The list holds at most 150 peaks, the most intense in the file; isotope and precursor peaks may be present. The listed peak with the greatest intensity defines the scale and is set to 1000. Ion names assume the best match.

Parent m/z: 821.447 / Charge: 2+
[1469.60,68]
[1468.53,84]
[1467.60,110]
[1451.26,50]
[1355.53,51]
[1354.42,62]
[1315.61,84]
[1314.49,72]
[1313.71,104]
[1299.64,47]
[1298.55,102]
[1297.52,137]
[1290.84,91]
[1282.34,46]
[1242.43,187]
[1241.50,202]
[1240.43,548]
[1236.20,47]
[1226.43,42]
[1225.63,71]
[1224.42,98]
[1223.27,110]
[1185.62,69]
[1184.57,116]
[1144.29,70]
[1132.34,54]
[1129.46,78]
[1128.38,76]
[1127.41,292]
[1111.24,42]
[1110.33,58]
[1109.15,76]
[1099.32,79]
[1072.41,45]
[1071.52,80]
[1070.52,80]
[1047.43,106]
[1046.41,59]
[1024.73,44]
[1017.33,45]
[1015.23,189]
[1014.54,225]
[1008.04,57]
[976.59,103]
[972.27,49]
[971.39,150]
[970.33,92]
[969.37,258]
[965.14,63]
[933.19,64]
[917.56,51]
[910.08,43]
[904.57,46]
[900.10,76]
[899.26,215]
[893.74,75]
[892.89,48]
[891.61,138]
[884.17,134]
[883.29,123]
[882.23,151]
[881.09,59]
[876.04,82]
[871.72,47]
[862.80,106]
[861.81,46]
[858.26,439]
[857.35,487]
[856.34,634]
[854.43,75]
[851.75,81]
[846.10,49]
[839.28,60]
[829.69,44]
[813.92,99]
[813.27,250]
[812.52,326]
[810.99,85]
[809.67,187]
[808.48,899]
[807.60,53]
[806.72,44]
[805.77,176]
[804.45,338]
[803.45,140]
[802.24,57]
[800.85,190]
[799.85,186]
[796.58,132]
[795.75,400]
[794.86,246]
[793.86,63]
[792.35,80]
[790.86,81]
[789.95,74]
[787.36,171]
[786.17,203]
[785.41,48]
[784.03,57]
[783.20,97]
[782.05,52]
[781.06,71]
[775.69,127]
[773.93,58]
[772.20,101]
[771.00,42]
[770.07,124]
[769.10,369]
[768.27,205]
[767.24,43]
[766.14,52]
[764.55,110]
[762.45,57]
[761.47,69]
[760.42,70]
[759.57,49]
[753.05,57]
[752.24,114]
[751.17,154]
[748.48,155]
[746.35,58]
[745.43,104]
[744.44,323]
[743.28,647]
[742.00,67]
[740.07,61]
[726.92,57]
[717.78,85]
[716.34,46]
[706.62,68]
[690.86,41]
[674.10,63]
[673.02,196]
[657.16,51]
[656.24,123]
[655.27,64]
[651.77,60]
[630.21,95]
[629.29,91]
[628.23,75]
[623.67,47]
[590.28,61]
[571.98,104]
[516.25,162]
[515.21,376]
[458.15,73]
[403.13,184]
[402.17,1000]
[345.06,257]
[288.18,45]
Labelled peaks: y2 +LR = 288.18 | y3 +G = 345.06 | y4 +G = 402.17 | y5 +L = 515.21 | y6 +I = 628.23 | y7 +D = 743.28 | y8 +L = 856.34 | y9 +I = 969.37 | y10 +T = 1070.52 | y11 +N = 1184.57 | y12 +E = 1313.71 | y14++ +DV = 764.55 | b4 = 458.15 | b5 +N = 571.98 | b6 +T = 673.02 | b7 +I = 786.17 | b8 +L = 899.26 | b10 +DI = 1127.41 | b11 +L = 1240.43 | b12 +G = 1297.52 | b13 +G = 1354.42 | b14 +L = 1467.60 | b7-H2O = 768.27 | b8-NH3 = 882.23 | parent-H2O++ = 812.52 | y4 M+1 = 403.13 | y5 M+1 = 516.25 | b6 M+1 = 674.10 | y7 M+1 = 744.44 | b8 M+1 = 900.10 | y9 M+1 = 970.33 | b10 M+1 = 1128.38 | y11 M+1 = 1185.62 | b11 M+1 = 1241.50 | b12 M+1 = 1298.55 | b13 M+1 = 1355.53 | b14 M+1 = 1468.53
Sequence: (+57.02)-GDVENTILDILGGLR [probable]
Monoisotopic mass: 1640.8733 Da
Explained intensity: 39%
Bonds covered: 13 of 14
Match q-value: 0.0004
Measured neutral mass: 1640.879 Da

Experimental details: Protein cleavage by trypsin. Fragmentation by CID. Low-resolution MS/MS; allow 0.5 m/z on fragment masses.